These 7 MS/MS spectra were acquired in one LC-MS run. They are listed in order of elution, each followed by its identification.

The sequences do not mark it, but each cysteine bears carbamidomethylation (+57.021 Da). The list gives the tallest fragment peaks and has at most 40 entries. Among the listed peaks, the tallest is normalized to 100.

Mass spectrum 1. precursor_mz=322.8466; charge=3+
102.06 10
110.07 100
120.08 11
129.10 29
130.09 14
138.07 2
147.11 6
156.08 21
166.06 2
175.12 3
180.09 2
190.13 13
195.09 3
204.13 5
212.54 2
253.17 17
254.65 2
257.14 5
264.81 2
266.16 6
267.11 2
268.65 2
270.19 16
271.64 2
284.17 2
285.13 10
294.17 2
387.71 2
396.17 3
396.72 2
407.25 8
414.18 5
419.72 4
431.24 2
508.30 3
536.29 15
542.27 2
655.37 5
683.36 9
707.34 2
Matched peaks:
mz,ion
147.11,y1+ +K
284.17,y2+ +H
431.24,y3+ +F
270.19,b2+ +LR
407.25,b3+ +H
204.13,b3++
536.29,b4+ +E
268.65,b4++
683.36,b5+ +F
129.10,y1-H2O+
130.09,y1-NH3+
266.16,y2-H2O+
542.27,y4-H2O+
271.64,y4-H2O++
253.17,b2-NH3+
508.30,a4+
655.37,a5+
257.14,int FH-CO
267.11,int HE
285.13,int FH
294.17,int RH
396.17,int HEF-H2O
414.18,int HEF
102.06,immonium E
110.07,immonium H
120.08,immonium F
Proposed peptides:
1. LRHEFHK (confidence 0.98)

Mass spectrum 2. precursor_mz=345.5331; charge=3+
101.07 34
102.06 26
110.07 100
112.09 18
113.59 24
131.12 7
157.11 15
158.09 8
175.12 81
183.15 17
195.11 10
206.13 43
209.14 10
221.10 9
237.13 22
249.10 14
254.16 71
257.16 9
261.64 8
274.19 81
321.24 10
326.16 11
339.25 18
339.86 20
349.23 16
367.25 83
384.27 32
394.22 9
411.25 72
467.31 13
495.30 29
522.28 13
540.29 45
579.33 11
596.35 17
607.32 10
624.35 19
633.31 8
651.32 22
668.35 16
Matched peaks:
mz,ion
175.12,y1+ +R
274.19,y2+ +V
411.25,y3+ +H
206.13,y3++
540.29,y4+ +E
668.35,y5+ +Q
254.16,b2+ +RP
367.25,b3+ +L
495.30,b4+ +Q
624.35,b5+ +E
157.11,y1-H2O+
158.09,y1-NH3+
257.16,y2-NH3+
394.22,y3-NH3+
522.28,y4-H2O+
261.64,y4-H2O++
651.32,y5-NH3+
326.16,y5-NH3++
237.13,b2-NH3+
349.23,b3-H2O+
607.32,b5-NH3+
339.25,a3+
467.31,a4+
596.35,a5+
339.86,prec-NH3+++
101.07,immonium Q
102.06,immonium E
110.07,immonium H
112.09,immonium R-NH3
Proposed peptides:
1. RPLQEHVR (confidence 0.99)

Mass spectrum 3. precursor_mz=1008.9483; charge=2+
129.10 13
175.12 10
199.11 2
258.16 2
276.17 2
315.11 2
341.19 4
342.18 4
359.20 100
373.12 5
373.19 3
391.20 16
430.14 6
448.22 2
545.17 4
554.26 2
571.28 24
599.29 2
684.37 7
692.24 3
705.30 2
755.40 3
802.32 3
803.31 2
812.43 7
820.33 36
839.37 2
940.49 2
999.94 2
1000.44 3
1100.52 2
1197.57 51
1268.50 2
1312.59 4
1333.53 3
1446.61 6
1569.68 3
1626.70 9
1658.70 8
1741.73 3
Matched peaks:
mz,ion
175.12,y1+ +R
359.20,y3+ +PS
571.28,y5+ +PD
684.37,y6+ +L
755.40,y7+ +A
812.43,y8+ +G
940.49,y9+ +Q
1100.52,y10+ +C
1197.57,y11+ +P
599.29,y11++
1312.59,y12+ +D
1569.68,y14+ +PC
1626.70,y15+ +G
1741.73,y16+ +D
276.17,b2+ +KF
391.20,b3+ +D
448.22,b4+ +G
705.30,b6+ +PC
820.33,b7+ +D
1333.53,b12+
1446.61,b13+ +L
1658.70,b15+ +PD
341.19,y3-H2O+
342.18,y3-NH3+
554.26,y5-NH3+
258.16,b2-H2O+
373.19,b3-H2O+
802.32,b7-H2O+
803.31,b7-NH3+
999.94,prec-H2O++
1000.44,prec-NH3++
315.11,int GPC
373.12,int PCD
430.14,int DGPC
Proposed peptides:
1. KFDGPCDPCQGALPDPSR (confidence 0.99)

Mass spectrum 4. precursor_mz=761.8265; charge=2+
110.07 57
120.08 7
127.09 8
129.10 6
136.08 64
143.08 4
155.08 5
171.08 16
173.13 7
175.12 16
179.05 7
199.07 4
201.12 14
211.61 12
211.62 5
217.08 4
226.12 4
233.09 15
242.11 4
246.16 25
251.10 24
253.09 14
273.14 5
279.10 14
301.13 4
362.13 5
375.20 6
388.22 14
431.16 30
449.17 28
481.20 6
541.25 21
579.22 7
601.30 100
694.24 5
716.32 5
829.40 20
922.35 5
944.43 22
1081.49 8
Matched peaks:
mz,ion
175.12,y1+ +R
246.16,y2+ +A
375.20,y3+ +E
601.30,y5+ +PE
716.32,y6+ +D
829.40,y7+ +L
944.43,y8+ +D
1081.49,y9+ +H
541.25,y9++
279.10,b2+ +DY
579.22,b4+ +YH
694.24,b5+ +D
922.35,b7+ +LD
251.10,a2+
253.09,int HD
273.14,int YH-CO
301.13,int YH
481.20,int HDLD
110.07,immonium H
136.08,immonium Y
Proposed peptides:
1. DYYHDLDPEEAR (confidence 0.99)

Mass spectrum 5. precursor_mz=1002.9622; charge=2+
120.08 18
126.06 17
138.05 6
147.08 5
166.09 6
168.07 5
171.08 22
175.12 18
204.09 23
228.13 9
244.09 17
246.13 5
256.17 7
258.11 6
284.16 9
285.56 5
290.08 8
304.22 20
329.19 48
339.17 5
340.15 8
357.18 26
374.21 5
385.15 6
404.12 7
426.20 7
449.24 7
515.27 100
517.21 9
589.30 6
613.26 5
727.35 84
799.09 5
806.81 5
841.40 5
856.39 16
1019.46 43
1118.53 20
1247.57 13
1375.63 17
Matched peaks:
mz,ion
175.12,y1+ +R
329.19,y3+ +PG
515.27,y4+ +W
727.35,y6+ +PD
856.39,y7+ +E
1019.46,y8+ +Y
1118.53,y9+ +V
1247.57,y10+ +E
228.13,b2+ +LN
357.18,b3+ +E
517.21,b4+ +C
1375.63,b11+
339.17,b3-H2O+
340.15,b3-NH3+
613.26,b5-NH3+
244.09,int NE
258.11,int QE
290.08,int EC
404.12,int NEC
Proposed peptides:
1. LNECLQEVYEPDWPGR (confidence 0.99)

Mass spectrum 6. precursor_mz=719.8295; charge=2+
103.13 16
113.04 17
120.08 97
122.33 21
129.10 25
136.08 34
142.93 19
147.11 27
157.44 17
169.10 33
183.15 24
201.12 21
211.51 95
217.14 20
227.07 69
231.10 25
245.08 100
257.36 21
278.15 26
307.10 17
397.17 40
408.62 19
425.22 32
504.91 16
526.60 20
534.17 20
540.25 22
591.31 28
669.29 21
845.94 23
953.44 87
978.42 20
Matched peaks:
mz,ion
147.11,y1+ +K
278.15,y2+ +M
425.22,y3+ +F
540.25,y4+ +D
669.29,y5+ +E
953.44,y8+ +GNL
245.08,b2+ +ED
129.10,y1-H2O+
227.07,b2-H2O+
397.17,b4-H2O+
120.08,immonium F
Proposed peptides:
1. EDLGAGNLEDFMK (confidence 0.99)

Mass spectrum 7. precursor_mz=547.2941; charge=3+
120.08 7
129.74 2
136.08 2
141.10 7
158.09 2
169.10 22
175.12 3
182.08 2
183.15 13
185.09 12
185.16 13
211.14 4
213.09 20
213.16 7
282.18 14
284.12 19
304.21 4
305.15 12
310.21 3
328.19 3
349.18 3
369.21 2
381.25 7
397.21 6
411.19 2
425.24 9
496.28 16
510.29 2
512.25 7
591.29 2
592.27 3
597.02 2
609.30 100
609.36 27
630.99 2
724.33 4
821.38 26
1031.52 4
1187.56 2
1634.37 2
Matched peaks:
mz,ion
175.12,y1+ +R
349.18,y3+ +SS
512.25,y4+ +Y
609.30,y5+ +P
305.15,y5++
724.33,y6+ +D
821.38,y7+ +P
411.19,y7++
1031.52,y9+ +PI
213.16,b2+ +VL
328.19,b3+ +D
425.24,b4+ +P
496.28,b5+ +A
609.36,b6+ +I
158.09,y1-NH3+
591.29,y5-H2O+
592.27,y5-NH3+
185.16,a2+
141.10,int PA-CO
169.10,int PA
183.15,int IP-CO
185.09,int DP-CO
211.14,int IP
213.09,int DP
282.18,int PAI
284.12,int DPA
397.21,int LDPA
136.08,immonium Y
Proposed peptides:
1. VLDPAIPIPDPYSSR (confidence 0.99)

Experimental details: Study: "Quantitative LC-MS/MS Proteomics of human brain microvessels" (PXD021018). The sample was obtained from Homo sapiens. Label-free quantitative proteomics of microvessels isolated from human brain samples to measure drug-metabolizing enzymes, transporters and other proteins for use in physiologically based pharmacokinetic models. The samples are individual donor brains. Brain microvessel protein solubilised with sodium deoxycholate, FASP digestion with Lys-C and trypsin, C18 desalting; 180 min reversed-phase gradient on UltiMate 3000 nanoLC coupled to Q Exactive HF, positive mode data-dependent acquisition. Sample details: material: brain microvessels; extract: tryptic peptides (FASP). Proteolytic enzyme: trypsin. Instrument and fragmentation method: Q Exactive HF, HCD.